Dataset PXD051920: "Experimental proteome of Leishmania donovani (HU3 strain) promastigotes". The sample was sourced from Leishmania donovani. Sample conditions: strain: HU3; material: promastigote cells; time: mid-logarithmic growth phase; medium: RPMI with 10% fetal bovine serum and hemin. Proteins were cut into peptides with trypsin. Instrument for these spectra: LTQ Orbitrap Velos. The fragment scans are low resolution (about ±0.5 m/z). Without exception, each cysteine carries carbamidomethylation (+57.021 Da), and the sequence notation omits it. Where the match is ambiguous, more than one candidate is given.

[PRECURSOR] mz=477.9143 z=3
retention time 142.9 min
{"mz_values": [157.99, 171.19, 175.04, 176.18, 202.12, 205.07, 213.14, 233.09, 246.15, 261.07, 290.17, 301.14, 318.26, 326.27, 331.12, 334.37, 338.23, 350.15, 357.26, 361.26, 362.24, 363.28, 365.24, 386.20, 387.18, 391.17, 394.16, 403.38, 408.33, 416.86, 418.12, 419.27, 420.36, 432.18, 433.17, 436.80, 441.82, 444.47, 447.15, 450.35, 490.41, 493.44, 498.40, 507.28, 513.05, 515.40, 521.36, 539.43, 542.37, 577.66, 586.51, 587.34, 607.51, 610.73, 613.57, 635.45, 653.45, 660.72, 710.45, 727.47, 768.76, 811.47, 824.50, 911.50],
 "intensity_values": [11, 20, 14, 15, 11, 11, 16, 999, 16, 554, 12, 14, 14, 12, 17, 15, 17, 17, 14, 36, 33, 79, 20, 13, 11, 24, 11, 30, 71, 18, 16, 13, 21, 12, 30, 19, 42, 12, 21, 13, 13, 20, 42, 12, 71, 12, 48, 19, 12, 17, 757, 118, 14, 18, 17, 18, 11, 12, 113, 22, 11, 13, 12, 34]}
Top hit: FIFLSNPDHWR
Probability correct: 0.99
PTMs: none | Elemental formula: C69H94N18O16 | Theoretical neutral mass: 1430.7095 Da | Precursor error: +8.1 ppm | Cleavages seen: 6 of 10 | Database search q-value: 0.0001 | From protein: Hypothetical_protein_conserved (CGC20_6420, A0A3S7X3W3) | Protein positions: 51-61 | Stretches of unproven order: F1-I2, S5-N6, P7-D8, W10-R11
Assigned peaks:
233.09: a2
586.51: y9++
261.07: b2 or b4++
710.45: y5
408.33: b3
513.05: y8++
521.36: b4
498.40: y3
361.26: y2
911.50: y7
493.44: a4